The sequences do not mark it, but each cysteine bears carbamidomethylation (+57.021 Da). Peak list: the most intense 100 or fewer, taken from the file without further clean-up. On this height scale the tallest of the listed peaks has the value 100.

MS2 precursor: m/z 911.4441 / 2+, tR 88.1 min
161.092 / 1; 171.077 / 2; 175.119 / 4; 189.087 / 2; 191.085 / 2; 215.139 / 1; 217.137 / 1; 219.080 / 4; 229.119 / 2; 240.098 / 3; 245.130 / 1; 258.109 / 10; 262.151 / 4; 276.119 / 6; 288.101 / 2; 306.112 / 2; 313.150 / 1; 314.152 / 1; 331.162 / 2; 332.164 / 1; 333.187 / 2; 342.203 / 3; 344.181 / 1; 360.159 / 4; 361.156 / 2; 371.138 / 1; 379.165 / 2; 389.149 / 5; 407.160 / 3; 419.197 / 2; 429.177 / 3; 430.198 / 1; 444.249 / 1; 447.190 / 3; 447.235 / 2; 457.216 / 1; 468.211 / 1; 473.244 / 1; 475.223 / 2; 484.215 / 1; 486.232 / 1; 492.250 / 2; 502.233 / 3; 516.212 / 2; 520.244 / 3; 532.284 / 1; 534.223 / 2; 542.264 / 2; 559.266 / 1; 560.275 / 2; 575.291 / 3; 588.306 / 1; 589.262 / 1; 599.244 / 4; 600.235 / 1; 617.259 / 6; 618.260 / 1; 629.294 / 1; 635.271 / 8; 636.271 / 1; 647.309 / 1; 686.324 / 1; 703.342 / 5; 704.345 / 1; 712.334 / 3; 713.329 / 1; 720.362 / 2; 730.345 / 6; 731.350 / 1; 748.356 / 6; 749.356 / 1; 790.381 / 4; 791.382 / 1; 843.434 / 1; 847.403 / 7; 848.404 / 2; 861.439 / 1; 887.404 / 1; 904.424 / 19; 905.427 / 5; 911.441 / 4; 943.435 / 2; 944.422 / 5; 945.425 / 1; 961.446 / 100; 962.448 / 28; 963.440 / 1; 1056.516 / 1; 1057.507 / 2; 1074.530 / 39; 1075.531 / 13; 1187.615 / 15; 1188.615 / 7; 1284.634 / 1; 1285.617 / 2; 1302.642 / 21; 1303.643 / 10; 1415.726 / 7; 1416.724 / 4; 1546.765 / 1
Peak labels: 175.119 = y1 | 262.151 = y2 | 333.187 = y3 | 447.235 = y4 | 575.291 = y5 | 703.342 = y6 | 790.381 = y7 | 847.403 = y8 | 904.424 = y9 | 961.446 = y10 | 1074.530 = y11 | 1187.615 = y12 | 1302.642 = y13 | 1415.726 = y14 | 1546.765 = y15 | 189.087 = b2 | 276.119 = b3 | 407.160 = b4 | 520.244 = b5 | 635.271 = b6 | 748.356 = b7 | 861.439 = b8 | 686.324 = y6-NH3 | 887.404 = y9-NH3 | 943.435 = y10-H2O | 944.422 = y10-NH3 | 1056.516 = y11-H2O | 1057.507 = y11-NH3 | 1284.634 = y13-H2O | 1285.617 = y13-NH3 | 171.077 = b2-H2O | 258.109 = b3-H2O | 389.149 = b4-H2O | 502.233 = b5-H2O | 617.259 = b6-H2O | 730.345 = b7-H2O | 843.434 = b8-H2O | 161.092 = a2 | 379.165 = a4 | 492.250 = a5 | 720.362 = a7 | 911.441 = parent(2+) | 191.085 = int SM-CO | 217.137 = int ML-CO | 219.080 = int SM | 229.119 = int LD | 245.130 = int ML | 288.101 = int SSM-H2O | 306.112 = int SSM | 314.152 = int SML-H2O | 332.164 = int SML | 342.203 = int LDL | 360.159 = int MLD | 419.197 = int SSML | 447.190 = int SMLD | 473.244 = int MLDL | 618.260 = b6-H2O+i | 636.271 = b6+i | 704.345 = y6+i | 731.350 = b7-H2O+i | 749.356 = b7+i | 791.382 = y7+i | 848.404 = y8+i | 905.427 = y9+i | 945.425 = y10-NH3+i | 962.448 = y10+i | 1075.531 = y11+i | 1188.615 = y12+i | 1303.643 = y13+i | 1416.724 = y14+i
Assignment: TSSMLDLIGGGSQQNASR
Match confidence: firm, 99%
Monoisotopic mass: 1820.8687 Da
Matched intensity: 90%
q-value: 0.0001
Neutral mass: 1820.874 Da

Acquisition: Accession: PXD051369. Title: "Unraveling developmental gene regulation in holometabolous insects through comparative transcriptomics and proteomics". The specimen is from Bombyx mori. Conditions of this sample: material: whole animal; time: egg, freshly laid (white); stage: egg. Proteolytic enzyme: trypsin. Run on Orbitrap Exploris 480, fragmented with HCD.